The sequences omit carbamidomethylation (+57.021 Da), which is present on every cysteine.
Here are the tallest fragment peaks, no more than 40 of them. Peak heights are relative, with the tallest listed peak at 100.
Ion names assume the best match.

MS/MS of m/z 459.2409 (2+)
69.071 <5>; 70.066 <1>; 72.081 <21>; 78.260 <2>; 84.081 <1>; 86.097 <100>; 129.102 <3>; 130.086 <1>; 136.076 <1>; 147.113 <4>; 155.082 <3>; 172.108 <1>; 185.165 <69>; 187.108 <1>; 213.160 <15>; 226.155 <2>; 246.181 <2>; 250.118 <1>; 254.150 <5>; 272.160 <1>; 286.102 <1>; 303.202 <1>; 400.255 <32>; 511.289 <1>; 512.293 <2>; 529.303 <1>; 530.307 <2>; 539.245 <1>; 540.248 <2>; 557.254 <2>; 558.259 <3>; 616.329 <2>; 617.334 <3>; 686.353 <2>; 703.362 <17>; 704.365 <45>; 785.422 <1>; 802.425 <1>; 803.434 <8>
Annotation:
147.113 → y1
129.102 → y1-H2O
130.086 → y1-NH3
172.108 → a2
70.066 → immonium P
72.081 → immonium V
84.081 → immonium K-NH3
86.097 → immonium L/I
Assignment: QAM(+15.99)PVIDK (60%)
Another precursor seems to contribute: IVSSEPGVK, 2+, precursor 458.26. Ions: b2 213.160, y2 246.181, y3 303.202, y4 400.255, y6 616.329, y7 703.362, y8 802.425

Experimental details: Taxonomy: Segatella baroniae B14. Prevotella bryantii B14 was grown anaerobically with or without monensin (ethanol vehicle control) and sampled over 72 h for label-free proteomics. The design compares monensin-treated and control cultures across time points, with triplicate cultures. Conditions of this sample: strain: B14; material: cells; medium: M2-B. Protein cleavage by trypsin. For these measurements the instrument was Q Exactive HF and fragmentation was done by HCD.